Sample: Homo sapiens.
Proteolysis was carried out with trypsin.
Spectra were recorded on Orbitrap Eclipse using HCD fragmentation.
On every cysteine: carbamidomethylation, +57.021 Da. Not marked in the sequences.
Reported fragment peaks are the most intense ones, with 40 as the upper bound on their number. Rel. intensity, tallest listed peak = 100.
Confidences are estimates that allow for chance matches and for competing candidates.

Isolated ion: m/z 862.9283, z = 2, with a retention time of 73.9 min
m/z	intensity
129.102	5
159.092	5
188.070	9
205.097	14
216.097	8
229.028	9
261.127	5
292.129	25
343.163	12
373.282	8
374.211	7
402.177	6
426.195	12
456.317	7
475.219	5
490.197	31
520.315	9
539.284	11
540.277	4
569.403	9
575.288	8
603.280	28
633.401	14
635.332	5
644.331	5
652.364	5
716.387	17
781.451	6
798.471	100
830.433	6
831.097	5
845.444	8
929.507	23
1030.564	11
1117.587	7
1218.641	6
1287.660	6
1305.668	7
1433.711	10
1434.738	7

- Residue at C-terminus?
  Tryptophan, written W.

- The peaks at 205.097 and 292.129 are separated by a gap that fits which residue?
  The peaks are 87.032 apart, matching serine (S) with residue mass 87.032.

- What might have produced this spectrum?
  KPTEFIGGVTSTSQSW, probability 99%

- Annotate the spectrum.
  - 159.092: imm(W)
- 205.097: y1
- 292.129: y2
- 402.177: y3-H2O
- 475.219: internal PTEF
- 490.197: y4-NH3
- 644.331: b13-H2O 2+
- 716.387: b6
- 830.433: b8
- 929.507: b9
- 1030.564: b10
- 1117.587: b11
- 1218.641: b12
- 1287.660: b13-H2O
- 1305.668: b13
- 1433.711: b14